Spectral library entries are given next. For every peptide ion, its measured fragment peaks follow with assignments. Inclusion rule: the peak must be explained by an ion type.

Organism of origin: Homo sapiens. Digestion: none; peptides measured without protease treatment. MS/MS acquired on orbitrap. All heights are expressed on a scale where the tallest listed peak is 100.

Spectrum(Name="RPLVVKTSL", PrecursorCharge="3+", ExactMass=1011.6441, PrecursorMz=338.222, mz=[72.081,86.097,132.102,219.134,254.161,320.185,349.235,367.245,448.277,466.311,547.345,565.380], y=[100,70,13,5,28,9,6,70,15,13,23,5], label=["immonium V","immonium L/I","y1","y2","b2","y3","b3-H2O","b3","y4","b4","y5","b5"])
P(correct): 0.99

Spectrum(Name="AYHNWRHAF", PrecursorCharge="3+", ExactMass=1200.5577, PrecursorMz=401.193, mz=[120.081,136.076,166.087,207.114,209.104,237.125,252.110,273.135,301.130,372.169,374.184,457.232,530.285,594.291,716.365,813.382,828.391,830.408,937.457,950.442,965.452,967.467], y=[58,100,20,31,7,4,12,9,18,4,8,9,7,19,23,10,6,64,10,5,5,29], label=["immonium F","immonium Y","y1","a2","int(HA)","y2","int(HN)","int(YH-CO)","int(YH)","b3","y3","int(NWR)","y4","int(HNWR)","y5","y6-NH3","b6","y6","a7","y7-NH3","b7","y7"])
P(correct): 0.99